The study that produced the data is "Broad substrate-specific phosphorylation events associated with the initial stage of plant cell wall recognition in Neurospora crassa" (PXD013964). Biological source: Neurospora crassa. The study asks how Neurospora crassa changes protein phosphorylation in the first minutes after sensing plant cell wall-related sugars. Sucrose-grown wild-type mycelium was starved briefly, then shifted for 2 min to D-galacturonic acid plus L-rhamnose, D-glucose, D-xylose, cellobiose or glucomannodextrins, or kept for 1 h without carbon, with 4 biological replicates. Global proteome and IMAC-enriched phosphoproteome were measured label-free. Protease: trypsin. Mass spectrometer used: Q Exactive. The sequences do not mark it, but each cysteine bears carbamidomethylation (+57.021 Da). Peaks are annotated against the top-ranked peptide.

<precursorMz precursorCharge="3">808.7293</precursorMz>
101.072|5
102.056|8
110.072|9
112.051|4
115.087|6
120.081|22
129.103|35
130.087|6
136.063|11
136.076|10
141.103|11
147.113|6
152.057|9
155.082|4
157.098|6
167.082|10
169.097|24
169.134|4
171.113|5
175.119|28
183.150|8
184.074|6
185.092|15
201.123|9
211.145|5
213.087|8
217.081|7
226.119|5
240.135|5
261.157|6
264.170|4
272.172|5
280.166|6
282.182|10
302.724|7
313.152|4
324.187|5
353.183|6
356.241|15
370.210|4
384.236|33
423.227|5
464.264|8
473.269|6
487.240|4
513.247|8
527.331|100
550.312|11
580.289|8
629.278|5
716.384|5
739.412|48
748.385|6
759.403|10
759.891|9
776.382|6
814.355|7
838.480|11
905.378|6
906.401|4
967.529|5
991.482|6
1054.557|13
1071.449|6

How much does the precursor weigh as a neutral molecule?
The expression (m/z − 1.00728) × 3 evaluates to 2423.166 Da.

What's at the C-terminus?
Arginine, i.e. R.

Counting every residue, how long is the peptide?
23 amino acid residues.

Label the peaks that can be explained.
527.331: y5, 739.412: y7, 384.236: b4, 175.119: y1, 169.097: PA internal, 185.092: PS internal, 356.241: a4, 1054.557: y10, 141.103: PA-CO internal, 838.480: y8, 550.312: b6-H3PO4, 167.082: PS-H2O internal, 282.182: PAI internal, 201.123: IS internal, 464.264: b5-NH3, 183.150: IP-CO internal, 102.056: immonium E, 213.087: PD internal, 580.289: b12-H3PO4²⁺, 217.081: SE internal, 905.378: b8, 353.183: PSPA internal, 1071.449: b10-H2O, 991.482: b10-H3PO4, 157.098: PS-CO internal, 629.278: b12²⁺, 324.187: b7-H3PO4²⁺, 171.113: GI internal, 423.227: PDPL internal, 211.145: IP internal, 967.529: y9, 370.210: y7²⁺, 264.170: y5²⁺

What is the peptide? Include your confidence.
* RGGIPS(+79.97)PCPSPAISEVPDPLAAR (95%)

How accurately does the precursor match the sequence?
Using the theoretical m/z of 808.7296, one obtains an error of -0.3 ppm.